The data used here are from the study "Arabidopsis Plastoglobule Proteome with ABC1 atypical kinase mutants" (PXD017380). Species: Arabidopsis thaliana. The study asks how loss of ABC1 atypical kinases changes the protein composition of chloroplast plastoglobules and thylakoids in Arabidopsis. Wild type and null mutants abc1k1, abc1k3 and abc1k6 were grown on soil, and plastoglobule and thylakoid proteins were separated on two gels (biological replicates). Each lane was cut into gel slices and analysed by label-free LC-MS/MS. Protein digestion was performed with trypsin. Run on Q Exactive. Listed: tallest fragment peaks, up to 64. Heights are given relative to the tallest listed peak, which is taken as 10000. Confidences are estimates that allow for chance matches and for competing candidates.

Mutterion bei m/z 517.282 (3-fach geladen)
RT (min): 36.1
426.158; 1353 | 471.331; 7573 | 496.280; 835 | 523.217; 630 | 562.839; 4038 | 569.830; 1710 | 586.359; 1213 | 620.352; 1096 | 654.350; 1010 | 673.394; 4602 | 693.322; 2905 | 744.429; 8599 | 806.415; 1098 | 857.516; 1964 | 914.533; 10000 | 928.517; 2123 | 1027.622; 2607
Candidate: unassigned
Measured neutral mass: 1548.824 Da